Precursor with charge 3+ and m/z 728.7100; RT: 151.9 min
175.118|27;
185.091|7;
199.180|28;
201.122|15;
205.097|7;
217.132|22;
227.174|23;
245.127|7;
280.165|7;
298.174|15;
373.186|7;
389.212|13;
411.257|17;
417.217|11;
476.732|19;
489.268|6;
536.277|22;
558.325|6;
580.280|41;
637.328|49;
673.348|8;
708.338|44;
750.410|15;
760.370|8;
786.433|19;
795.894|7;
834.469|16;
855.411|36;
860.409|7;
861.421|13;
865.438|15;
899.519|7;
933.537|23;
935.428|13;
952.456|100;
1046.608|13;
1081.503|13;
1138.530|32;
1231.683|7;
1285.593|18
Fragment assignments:
ion	m/z
y1 +R	175.118
y3 +QN	417.217
y4 +Y	580.280
y5 +Q	708.338
y6 +F	855.411
y7 +P	952.456
y7(2+)	476.732
y8 +E	1081.503
y9 +G	1138.530
y10 +F	1285.593
b2 +LL	227.174
b4 +FD	489.268
b6 +PS	673.348
b7 +L	786.433
b8 +L	899.519
y7-NH3	935.428
a2	199.180
internal PS	185.091
internal SL	201.122
internal FG	205.097
internal PF-CO	217.132
internal PF	245.127
internal PSL-H2O	280.165
internal PSL	298.174
internal PFQ	373.186
internal PSLL	411.257
internal PSLLF	558.325
Assignment: LLFDPSLLFGEPFQYQNR
Est. probability: 0.99
Alternatives: none in contention
PTMs: none; Precursor mass error: +1.4 ppm; Cleavages seen: 13 of 17; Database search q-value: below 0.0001; Protein match: prostaglandin-endoperoxide synthase (MEDL_6265, A0A8S3Q8R8); Observed mass: 2183.108 Da; Order taken from the database: F3-D4, P5-S6, Q16-N17

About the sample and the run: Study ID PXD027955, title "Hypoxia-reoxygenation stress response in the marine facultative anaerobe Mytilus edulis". Derived from Mytilus edulis. Recorded for this sample: material: digestive gland mitochondria; extract: phosphoprotein enrichment; treatment: normoxic control. For digestion, trypsin was used. The instrument was Q Exactive.